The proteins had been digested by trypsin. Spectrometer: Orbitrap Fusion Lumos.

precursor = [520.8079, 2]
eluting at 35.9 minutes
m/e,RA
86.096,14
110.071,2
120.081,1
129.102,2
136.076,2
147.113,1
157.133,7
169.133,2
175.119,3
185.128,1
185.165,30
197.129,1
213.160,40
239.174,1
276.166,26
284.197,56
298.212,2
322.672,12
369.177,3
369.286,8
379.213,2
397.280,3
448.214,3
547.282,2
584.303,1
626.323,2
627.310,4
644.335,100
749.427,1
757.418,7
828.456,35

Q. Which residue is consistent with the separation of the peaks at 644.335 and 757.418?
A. Delta = 113.083; match: leucine or isoleucine (L/I) (residue mass 113.084).

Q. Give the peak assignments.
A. imm(L/I) = 86.096 | internal AI-28 = 157.133 | internal PV-28 = 169.133 | y1 = 175.119 | internal AI = 185.128 | a2 = 185.165 | internal PV = 197.129 | b2 = 213.160 | y2 = 276.166 | b3 = 284.197 | y6^2 = 322.672 | internal PVGD = 369.177 | a4 = 369.286 | y7^2 = 379.213 | b4 = 397.280 | y4 = 448.214 | y5 = 547.282 | y6-18 = 626.323 | y6-17 = 627.310 | y6 = 644.335 | y7 = 757.418 | y8 = 828.456

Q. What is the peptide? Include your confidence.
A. LVAIPVGDTR (secure, 99%)

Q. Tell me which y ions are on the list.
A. y1, y2, y4, y5, y6, y7 and y8.